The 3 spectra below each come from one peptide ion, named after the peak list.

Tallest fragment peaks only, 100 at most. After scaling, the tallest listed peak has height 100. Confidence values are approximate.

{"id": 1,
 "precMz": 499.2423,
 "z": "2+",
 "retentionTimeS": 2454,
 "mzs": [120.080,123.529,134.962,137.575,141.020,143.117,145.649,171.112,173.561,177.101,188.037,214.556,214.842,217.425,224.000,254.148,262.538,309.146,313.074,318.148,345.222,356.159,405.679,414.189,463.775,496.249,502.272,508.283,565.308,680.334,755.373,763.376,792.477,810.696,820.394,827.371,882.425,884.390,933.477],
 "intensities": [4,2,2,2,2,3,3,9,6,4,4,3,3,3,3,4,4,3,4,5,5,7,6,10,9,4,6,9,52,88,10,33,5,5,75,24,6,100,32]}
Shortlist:
* LGM[+15.9949]DGYRGI (99%)
PTMs: oxidation on M3; Bonds covered: 6 of 8; Residues the ladder does not order: R7-I9
What each peak is: 143.12 a2+ | 171.11 b2+ | 254.15 b3-CH4SO+ | 318.15 b3+ | 345.22 y3+ | 405.68 y7-NH3++ | 414.19 y7++ | 508.28 y4+ | 565.31 y5+ | 680.33 y6+ | 763.38 y7-CH4SO+ | 820.39 y8-CH4SO+ | 827.37 y7+ | 884.39 y8+

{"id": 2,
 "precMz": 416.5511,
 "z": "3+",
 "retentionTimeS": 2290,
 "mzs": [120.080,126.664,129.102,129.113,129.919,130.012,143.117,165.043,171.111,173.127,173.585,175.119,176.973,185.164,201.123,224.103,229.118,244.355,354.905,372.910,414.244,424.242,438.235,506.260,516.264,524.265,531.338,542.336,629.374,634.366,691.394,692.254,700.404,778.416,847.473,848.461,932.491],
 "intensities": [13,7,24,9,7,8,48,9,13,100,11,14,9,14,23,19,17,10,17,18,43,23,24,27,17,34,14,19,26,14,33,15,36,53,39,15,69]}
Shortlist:
* TVDGPSGKLW[+31.9898]R (85%)
PTMs: dioxidation on W10; Bonds covered: 7 of 10; Residues the ladder does not order: T1-V2, K8-W10
What each peak is: 129.11 R immonium | 173.13 a2+ | 175.12 y1+ | 201.12 b2+ | 438.24 y7++ | 524.27 y9++ | 634.37 y4+ | 691.39 y5+ | 778.42 y6+ | 932.49 y8+

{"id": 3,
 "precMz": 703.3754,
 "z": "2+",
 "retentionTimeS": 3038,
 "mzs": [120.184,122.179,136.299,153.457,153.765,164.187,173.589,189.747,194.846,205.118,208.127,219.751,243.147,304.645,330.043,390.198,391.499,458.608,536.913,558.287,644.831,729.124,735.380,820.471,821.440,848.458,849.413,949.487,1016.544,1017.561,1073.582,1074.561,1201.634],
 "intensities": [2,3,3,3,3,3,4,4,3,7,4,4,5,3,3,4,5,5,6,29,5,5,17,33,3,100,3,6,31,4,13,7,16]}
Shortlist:
* SRNITYLPAGQSV (99%)
PTMs: none; Bonds covered: 6 of 12; Residues the ladder does not order: S1-Y6, P8-A9
What each peak is: 205.12 y2+ | 390.20 y4+ | 558.29 y6+ | 644.83 b12++ | 735.38 b6+ | 820.47 a7+ | 848.46 b7+ | 1016.54 b9+ | 1073.58 b10+ | 1201.63 b11+

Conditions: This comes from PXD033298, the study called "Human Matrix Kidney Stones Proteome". Taxon: Homo sapiens. Experimental condition: material: kidney matrix stone; clinical group: nephrolithiasis; extract: guanidine HCl/EDTA protein extract, tryptic digest. Proteolysis: trypsin. Measured on Orbitrap Fusion.